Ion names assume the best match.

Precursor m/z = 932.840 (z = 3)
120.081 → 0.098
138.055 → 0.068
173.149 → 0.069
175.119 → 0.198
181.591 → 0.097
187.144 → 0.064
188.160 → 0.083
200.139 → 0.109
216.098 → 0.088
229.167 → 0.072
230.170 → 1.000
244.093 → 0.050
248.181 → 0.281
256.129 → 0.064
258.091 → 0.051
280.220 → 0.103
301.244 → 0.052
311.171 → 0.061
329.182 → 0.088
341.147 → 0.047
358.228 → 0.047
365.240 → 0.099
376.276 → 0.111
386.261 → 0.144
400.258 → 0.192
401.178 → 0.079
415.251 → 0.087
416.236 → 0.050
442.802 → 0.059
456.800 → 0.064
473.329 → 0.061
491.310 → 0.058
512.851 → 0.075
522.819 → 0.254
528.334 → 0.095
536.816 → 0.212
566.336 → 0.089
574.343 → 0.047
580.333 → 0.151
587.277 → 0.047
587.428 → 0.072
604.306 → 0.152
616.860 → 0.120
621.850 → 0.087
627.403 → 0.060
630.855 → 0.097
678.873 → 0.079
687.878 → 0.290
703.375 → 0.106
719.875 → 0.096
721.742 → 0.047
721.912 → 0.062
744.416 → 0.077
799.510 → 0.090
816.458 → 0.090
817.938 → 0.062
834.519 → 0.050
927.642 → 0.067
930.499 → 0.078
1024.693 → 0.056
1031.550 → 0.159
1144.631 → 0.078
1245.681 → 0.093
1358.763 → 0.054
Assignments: y1 +R (175.119), y5 (604.306), y6 +V (703.375), y7 +L (816.458), y8 +N (930.499), y9 +T (1031.550), y10 +L (1144.631), y11 +T (1245.681), y12 +I (1358.763), b1 +(tmt)-K(tmt) (587.428), b8++ (719.875), y3-NH3 (401.178), y5-NH3 (587.277), b3-CH4SO (799.510), b10-H2O++ (817.938), whole tag (230.170)
Proposed peptides:
1. (tmt)-K(tmt)M(ox)ELC(cam)STNITLTNLVSVNER [0.99]
Modified residues: a TMT 6/10/11-plex tag on the N-terminus, a TMT 6/10/11-plex tag on K1, oxidation on M2 and carbamidomethylation on C5
Molecular formula: C112[13C]8H208N30[15N]2O39S2
Intensity explained: 35%
Neutral mass: 2795.498 Da

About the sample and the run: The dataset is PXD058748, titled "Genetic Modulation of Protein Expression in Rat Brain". The sample was sourced from Rattus norvegicus. Recorded for this sample: material: whole brain. Peptides were generated by digestion with trypsin. Instrument = Orbitrap Fusion; fragmentation = HCD.